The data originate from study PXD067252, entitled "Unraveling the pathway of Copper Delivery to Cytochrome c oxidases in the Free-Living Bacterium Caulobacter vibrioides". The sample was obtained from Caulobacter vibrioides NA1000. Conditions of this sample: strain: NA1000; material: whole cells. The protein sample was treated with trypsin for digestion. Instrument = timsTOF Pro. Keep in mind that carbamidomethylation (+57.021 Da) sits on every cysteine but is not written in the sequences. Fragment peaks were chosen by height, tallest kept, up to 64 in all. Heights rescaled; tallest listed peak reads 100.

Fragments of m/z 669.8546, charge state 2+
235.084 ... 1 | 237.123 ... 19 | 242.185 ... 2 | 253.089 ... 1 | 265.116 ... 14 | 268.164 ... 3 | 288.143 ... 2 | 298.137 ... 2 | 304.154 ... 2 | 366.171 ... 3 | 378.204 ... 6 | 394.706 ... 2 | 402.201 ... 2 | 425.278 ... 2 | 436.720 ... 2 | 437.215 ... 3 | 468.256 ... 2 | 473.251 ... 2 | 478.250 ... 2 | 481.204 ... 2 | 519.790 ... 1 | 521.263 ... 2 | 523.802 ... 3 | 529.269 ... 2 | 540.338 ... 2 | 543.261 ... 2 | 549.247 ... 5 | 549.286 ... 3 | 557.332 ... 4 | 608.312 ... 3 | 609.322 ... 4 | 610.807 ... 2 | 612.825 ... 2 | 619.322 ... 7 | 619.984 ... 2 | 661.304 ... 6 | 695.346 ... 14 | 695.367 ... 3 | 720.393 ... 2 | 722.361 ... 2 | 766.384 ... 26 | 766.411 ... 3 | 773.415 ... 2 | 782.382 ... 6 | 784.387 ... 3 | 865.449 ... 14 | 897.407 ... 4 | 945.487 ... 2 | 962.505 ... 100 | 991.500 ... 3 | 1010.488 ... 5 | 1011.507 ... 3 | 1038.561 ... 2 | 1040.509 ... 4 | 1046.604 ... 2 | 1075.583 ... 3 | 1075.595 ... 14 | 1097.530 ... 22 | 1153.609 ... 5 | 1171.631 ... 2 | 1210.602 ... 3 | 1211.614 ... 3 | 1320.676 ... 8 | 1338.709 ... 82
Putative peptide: KISLDYAIMER
Confidence in the match: 0.90
Not ruled out: none
PTMs: none; Formula: C59H99N15O18S; Calculated mass: 1337.7013 Da; Precursor mass error: -5.0 ppm; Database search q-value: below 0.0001; Order not shown by the fragments: A7-M9, E10-R11
Ion assignments: b2 242.185, y2 304.154, b4-NH3 425.278, b5 557.332, y5 619.322, b6 720.393, b7-H2O 773.415, y6 782.382, y7 897.407, y8 1010.488, y9 1097.530, y10 1210.602, y10+i 1211.614, p 1338.709
Likely interfering peptide: TYLPVASNTAFR (2+), giving b2 265.116, y5 608.312, y6 695.346, y7 766.384, y8 865.449, y9 962.505, y10 1075.583